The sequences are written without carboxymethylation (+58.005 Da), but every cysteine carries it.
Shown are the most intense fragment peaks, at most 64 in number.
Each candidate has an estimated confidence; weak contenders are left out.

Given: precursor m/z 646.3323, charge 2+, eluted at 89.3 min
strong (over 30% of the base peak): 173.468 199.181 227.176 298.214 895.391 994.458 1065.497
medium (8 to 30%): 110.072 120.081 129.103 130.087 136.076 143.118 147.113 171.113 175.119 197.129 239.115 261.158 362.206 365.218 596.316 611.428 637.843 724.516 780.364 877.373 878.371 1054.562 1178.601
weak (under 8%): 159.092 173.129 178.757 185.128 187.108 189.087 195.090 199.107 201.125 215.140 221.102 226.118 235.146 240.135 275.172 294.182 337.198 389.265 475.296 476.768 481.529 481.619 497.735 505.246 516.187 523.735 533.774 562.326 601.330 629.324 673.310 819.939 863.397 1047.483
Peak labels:
y1 +K 147.113
y2 +N 261.158
y3 +T 362.206
y4 +I 475.296
y5 +S 562.326
y7 +GC 780.364
y8 +N[Deamidated] 895.391
y9 +V 994.458
y9 2+ 497.735
y10 +A 1065.497
y11 +L 1178.601
b2 +IL 227.176
b3 +A 298.214
y1-H2O 129.103
y1-NH3 130.087
y8-H2O 877.373
y8-NH3 878.371
y10-H2O 1047.483
a2 199.181
int. AV-CO 143.118
int. AV 171.113
int. SI-CO 173.129
int. LA 185.128
int. IT-H2O 197.129
int. SI 201.125
int. IT 215.140
Matches:
* ILAVN[Deamidated]GCSITNK, 99%
Modified residues: deamidation on N5
Calculated monoisotopic mass: 1290.6490 Da
Matched intensity: 64%
Protein's organism: Homo sapiens
Observed mass: 1290.650 Da
Order taken from the database: G6-C7

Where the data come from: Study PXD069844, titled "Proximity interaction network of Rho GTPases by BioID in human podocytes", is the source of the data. Origin (species): Homo sapiens. The sample: material: immortalized podocytes, streptavidin pulldown; treatment: BioID bait Rac1; genotype: wild type. Protein cleavage by trypsin. MS/MS acquired on Orbitrap Fusion.